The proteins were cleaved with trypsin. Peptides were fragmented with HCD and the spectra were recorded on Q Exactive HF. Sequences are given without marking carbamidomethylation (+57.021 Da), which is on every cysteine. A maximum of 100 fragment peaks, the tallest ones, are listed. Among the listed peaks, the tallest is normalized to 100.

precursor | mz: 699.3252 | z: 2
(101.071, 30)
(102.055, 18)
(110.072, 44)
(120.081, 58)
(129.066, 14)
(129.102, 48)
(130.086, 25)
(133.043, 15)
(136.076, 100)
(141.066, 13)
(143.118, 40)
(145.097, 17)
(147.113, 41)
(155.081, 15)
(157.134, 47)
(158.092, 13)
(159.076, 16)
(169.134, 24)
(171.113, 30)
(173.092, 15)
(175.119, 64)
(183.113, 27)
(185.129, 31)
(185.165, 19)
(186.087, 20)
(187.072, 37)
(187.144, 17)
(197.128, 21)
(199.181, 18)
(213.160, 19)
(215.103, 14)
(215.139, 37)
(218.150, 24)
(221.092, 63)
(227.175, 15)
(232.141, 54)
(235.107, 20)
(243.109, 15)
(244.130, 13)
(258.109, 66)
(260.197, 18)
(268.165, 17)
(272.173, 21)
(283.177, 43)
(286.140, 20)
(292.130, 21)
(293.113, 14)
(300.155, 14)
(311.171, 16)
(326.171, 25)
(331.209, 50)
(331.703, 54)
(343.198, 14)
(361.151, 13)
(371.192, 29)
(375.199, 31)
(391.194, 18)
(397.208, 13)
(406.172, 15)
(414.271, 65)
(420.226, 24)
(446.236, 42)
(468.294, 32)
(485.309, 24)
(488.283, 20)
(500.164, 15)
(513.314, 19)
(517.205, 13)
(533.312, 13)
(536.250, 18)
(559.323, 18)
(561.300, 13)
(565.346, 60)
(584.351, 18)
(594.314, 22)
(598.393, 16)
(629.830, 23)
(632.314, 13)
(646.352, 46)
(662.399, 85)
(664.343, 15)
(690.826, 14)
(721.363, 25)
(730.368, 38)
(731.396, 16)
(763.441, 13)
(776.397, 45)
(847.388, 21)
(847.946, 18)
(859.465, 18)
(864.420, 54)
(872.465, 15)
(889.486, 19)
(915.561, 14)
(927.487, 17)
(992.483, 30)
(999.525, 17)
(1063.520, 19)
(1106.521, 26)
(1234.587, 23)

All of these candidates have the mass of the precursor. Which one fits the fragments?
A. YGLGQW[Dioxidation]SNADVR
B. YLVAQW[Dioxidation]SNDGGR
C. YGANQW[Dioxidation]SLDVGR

(C)

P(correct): 90%
Fragment annotation:
101.071	immonium Q
136.076	immonium Y
158.092	y1-NH3
175.119	y1
221.092	b2
232.141	y2
243.109	int. GAN
292.130	b3
331.209	y3
406.172	b4
446.236	y4
517.205	b5-NH3
559.323	y5
646.352	y6
847.388	y7-NH3
864.420	y7
992.483	y8
1106.521	y9
1234.587	y11